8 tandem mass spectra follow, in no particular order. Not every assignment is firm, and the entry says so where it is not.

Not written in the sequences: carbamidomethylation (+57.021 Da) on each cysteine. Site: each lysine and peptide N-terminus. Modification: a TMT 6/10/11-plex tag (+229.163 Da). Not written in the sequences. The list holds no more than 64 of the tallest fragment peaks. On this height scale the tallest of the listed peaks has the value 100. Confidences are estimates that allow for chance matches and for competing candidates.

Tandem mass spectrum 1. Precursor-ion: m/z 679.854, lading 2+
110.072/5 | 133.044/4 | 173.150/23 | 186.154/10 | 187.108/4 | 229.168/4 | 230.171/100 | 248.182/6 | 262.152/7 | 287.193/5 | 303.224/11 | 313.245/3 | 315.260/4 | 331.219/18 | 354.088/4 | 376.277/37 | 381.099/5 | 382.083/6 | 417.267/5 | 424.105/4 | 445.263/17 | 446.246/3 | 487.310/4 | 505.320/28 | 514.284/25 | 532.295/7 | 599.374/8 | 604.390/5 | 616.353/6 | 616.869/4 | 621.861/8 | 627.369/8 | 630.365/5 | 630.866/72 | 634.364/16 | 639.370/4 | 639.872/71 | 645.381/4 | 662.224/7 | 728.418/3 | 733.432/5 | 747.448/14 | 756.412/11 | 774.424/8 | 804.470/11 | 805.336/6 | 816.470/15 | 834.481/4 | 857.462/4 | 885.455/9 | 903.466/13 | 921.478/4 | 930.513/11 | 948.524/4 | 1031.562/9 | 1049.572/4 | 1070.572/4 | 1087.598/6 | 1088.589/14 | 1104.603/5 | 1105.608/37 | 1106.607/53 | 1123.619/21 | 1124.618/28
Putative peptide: TNS(ph)LEEK 0.99
Chemical formula: C49[13C]8H98N11[15N]2O22P
Matched intensity: 47%
Bonds covered: 6 of 6
Matched peaks: 230.17 is cleaved tag, 303.22 is a1, 331.22 is b1, 376.28 is y1, 417.27 is a2, 445.26 is b2, 487.31 is y2-H2O, 505.32 is y2, 514.28 is b3-H3PO4, 616.35 is y3-H2O, 627.37 is b4-H3PO4, 630.87 is prec-H3PO4++, 634.36 is y3, 747.45 is y4, 756.41 is b5-H3PO4, 816.47 is y5-H3PO4, 885.46 is b6-H3PO4, 930.51 is y6-H3PO4

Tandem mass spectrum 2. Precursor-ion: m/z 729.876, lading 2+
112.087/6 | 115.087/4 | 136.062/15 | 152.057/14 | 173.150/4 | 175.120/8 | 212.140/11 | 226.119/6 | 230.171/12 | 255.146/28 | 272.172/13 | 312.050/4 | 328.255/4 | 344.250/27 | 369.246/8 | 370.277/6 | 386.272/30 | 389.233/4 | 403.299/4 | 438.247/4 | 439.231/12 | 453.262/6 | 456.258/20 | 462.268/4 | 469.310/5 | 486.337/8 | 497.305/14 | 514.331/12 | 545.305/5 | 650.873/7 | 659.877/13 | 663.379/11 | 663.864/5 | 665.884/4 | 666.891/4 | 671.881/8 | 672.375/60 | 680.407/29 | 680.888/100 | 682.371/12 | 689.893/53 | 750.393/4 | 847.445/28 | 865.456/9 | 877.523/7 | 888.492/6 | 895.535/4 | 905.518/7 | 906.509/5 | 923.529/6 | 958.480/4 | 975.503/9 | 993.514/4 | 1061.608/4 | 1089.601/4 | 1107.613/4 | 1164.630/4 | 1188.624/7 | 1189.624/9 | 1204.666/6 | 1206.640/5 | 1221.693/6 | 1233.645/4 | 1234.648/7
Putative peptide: RQPSPQPS(ph)PR 0.60 or RQPS(ph)PQPSPR 0.40
Matched peaks (best match): 112.09 is immonium R-NH3, 175.12 is y1, 226.12 is internal QP, 230.17 is cleaved tag, 255.15 is y2-NH3, 272.17 is y2, 386.27 is b1, 389.23 is b5-H2O++, 438.25 is y4-H3PO4, 453.26 is b6-H2O++, 462.27 is b6++, 486.34 is a2, 497.31 is b2-NH3, 514.33 is b2, 545.31 is b8-H3PO4++, 680.41 is b4-H2O, 680.89 is prec-H3PO4++, 750.39 is y7-H3PO4, 847.45 is y8-H3PO4, 895.54 is a6, 905.52 is b6-H2O, 906.51 is b6-NH3, 923.53 is b6, 975.50 is y9-H3PO4, 1089.60 is b8-H3PO4

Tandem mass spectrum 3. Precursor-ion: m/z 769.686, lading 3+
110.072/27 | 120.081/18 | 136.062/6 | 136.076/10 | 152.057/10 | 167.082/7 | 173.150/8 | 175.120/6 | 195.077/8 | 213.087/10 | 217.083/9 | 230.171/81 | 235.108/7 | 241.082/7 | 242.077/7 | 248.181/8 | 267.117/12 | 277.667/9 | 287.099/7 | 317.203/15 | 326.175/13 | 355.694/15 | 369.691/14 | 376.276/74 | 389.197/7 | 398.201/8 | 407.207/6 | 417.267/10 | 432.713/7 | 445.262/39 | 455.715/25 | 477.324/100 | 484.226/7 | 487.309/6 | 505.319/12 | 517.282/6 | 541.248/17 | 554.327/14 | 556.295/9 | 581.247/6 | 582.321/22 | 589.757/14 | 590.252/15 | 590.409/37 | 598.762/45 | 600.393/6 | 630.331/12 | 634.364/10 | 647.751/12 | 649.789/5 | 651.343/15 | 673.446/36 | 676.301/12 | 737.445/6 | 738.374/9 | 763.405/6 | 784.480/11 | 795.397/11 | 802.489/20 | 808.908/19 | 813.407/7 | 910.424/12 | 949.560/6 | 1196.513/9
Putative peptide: unassigned

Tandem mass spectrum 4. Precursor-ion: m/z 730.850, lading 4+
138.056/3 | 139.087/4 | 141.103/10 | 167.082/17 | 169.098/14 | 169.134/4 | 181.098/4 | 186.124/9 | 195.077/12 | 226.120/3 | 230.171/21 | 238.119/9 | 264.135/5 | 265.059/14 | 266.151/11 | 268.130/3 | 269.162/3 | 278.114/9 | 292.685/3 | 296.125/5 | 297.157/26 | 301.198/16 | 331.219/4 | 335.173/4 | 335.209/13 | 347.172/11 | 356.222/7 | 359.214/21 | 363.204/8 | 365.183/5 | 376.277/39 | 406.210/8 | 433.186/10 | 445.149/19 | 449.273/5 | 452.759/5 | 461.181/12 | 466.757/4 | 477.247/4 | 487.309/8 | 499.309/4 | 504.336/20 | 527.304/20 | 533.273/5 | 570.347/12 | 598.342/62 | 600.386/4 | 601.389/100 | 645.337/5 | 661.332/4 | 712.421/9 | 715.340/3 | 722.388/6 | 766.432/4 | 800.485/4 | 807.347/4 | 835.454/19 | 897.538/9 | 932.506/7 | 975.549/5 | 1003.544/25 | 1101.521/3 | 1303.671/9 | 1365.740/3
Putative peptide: EPAAPAS(ph)PAPS(ph)PVPS(ph)PTPAQPQK 0.60 or EPAAPAS(ph)PAPS(ph)PVPSPT(ph)PAQPQK 0.20 or EPAAPAS(ph)PAPSPVPS(ph)PT(ph)PAQPQK 0.15
Matched peaks (best match): 141.10 is internal PA-CO, 169.10 is internal PA, 226.12 is internal QP, 230.17 is cleaved tag, 265.06 is internal S(ph)P, 266.15 is internal PAP, 292.69 is y3-NH3++, 297.16 is internal PAQ, 301.20 is y3++, 331.22 is a1, 359.21 is b1, 376.28 is y1, 449.27 is y6++, 461.18 is internal PS(ph)PV, 487.31 is y2-NH3, 499.31 is a3, 504.34 is y2, 527.30 is b3, 570.35 is a4, 598.34 is b4, 601.39 is y3, 712.42 is y4-NH3, 766.43 is b6, 800.49 is y5, 835.45 is b7-H3PO4, 897.54 is y6, 932.51 is b8-H3PO4, 1003.54 is b9-H3PO4, 1101.52 is b9

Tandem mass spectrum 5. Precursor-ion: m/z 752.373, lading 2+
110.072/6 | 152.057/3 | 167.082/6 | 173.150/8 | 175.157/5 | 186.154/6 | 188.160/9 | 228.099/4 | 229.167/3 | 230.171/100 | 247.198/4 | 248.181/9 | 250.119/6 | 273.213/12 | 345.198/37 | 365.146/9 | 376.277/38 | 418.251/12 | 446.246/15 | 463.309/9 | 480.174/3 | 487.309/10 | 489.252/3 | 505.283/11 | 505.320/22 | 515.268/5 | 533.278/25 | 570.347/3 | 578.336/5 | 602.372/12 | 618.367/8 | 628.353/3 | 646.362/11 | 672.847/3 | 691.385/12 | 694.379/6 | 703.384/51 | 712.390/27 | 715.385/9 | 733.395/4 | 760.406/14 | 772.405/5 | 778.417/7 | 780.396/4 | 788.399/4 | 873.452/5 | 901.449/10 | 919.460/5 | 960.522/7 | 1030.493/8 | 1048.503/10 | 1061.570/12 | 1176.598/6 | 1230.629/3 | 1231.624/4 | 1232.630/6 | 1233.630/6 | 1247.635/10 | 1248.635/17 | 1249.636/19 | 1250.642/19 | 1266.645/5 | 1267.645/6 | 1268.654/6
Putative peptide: DTSLS(ph)GEEK 0.99
Chemical formula: C54[13C]8H105N12[15N]2O26P
Matched intensity: 58%
Bonds covered: 7 of 8
Matched peaks: 230.17 is cleaved tag, 345.20 is b1, 376.28 is y1, 418.25 is a2, 446.25 is b2, 487.31 is y2-H2O, 505.28 is a3, 505.32 is y2, 515.27 is b3-H2O, 533.28 is b3, 618.37 is a4, 628.35 is b4-H2O, 646.36 is b4, 691.39 is y4, 703.38 is prec-H3PO4++, 715.39 is b5-H3PO4, 760.41 is y5-H3PO4, 772.41 is b6-H3PO4, 901.45 is b7-H3PO4, 960.52 is y7-H3PO4, 1030.49 is b8-H3PO4, 1061.57 is y8-H3PO4

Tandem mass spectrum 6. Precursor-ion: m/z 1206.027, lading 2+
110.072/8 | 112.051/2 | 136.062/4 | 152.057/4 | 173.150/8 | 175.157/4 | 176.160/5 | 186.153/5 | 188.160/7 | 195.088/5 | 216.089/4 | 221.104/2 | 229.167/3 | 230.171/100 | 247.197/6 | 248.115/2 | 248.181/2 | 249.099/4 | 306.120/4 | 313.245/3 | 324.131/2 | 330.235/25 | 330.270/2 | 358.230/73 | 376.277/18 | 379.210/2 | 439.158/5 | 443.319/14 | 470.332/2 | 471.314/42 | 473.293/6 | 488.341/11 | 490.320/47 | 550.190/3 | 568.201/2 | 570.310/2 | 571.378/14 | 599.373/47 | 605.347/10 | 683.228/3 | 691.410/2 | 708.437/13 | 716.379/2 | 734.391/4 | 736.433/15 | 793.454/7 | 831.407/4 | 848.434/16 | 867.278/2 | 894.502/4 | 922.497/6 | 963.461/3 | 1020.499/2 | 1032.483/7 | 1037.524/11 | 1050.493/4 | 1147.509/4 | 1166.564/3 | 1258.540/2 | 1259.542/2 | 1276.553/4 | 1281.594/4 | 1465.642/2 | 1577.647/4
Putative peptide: QLQHGEDEDS(ph)DNEDNK 0.99
Chemical formula: C88[13C]8H150N25[15N]2O43P
Matched intensity: 84%
Bonds covered: 15 of 15
Matched peaks: 110.07 is immonium H, 195.09 is internal HG, 230.17 is cleaved tag, 306.12 is internal HGE-H2O, 324.13 is internal HGE, 330.24 is a1, 358.23 is b1, 376.28 is y1, 379.21 is internal LQH, 439.16 is internal HGED, 443.32 is a2, 471.31 is b2, 473.29 is y2-NH3, 490.32 is y2, 571.38 is a3, 599.37 is b3, 605.35 is y3, 708.44 is a4, 716.38 is y4-H2O, 734.39 is y4, 736.43 is b4, 793.45 is b5, 831.41 is y5-NH3, 848.43 is y5, 894.50 is a6, 922.50 is b6, 963.46 is y6, 1020.50 is b7-NH3, 1032.48 is y7-H3PO4, 1037.52 is b7, 1147.51 is y8-H3PO4, 1166.56 is b8, 1276.55 is y9-H3PO4, 1281.59 is b9, 1465.64 is b11-H3PO4, 1577.65 is y12-H3PO4

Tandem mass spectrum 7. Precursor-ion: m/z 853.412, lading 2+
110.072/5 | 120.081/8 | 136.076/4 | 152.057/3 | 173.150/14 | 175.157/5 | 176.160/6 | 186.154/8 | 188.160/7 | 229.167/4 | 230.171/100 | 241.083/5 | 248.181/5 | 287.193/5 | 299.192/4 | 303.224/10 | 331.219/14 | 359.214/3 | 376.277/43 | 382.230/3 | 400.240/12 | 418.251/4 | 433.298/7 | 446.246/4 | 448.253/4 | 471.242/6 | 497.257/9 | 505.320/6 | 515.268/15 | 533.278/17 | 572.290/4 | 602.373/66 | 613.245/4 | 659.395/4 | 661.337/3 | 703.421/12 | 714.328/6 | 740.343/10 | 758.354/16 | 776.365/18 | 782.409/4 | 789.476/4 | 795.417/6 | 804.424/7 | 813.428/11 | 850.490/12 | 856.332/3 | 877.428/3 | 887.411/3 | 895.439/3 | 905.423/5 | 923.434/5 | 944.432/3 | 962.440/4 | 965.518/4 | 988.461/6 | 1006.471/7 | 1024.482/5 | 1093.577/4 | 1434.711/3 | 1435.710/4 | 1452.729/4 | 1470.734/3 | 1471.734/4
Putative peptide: TS(ph)DQDFTPEK 0.98
Chemical formula: C65[13C]8H115N14[15N]2O28P
Matched intensity: 58%
Bonds covered: 8 of 9
Matched peaks: 120.08 is immonium F, 230.17 is cleaved tag, 303.22 is a1, 331.22 is b1, 376.28 is y1, 400.24 is b2-H3PO4, 505.32 is y2, 515.27 is b3-H3PO4, 602.37 is y3, 613.25 is b3, 703.42 is y4, 758.35 is b5-H3PO4, 804.42 is prec-H3PO4++, 850.49 is y5, 856.33 is b5, 905.42 is b6-H3PO4, 965.52 is y6, 1006.47 is b7-H3PO4, 1093.58 is y7

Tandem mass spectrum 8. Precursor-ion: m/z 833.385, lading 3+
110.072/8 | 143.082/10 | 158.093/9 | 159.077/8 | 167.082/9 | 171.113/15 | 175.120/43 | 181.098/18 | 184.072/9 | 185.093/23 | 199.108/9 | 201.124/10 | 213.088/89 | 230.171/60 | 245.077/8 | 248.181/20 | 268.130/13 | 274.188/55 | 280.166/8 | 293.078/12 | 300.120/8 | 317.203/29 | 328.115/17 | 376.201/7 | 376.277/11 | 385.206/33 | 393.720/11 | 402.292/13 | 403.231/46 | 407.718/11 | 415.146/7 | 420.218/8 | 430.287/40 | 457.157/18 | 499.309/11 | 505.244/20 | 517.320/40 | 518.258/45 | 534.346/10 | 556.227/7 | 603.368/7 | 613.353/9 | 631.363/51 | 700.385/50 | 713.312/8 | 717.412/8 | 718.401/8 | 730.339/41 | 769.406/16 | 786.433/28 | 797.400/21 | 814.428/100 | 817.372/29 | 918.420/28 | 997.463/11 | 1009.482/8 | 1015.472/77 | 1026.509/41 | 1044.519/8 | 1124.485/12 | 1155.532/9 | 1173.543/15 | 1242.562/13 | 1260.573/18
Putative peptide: no confident match

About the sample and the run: In terms of species, the sample is from Mus musculus. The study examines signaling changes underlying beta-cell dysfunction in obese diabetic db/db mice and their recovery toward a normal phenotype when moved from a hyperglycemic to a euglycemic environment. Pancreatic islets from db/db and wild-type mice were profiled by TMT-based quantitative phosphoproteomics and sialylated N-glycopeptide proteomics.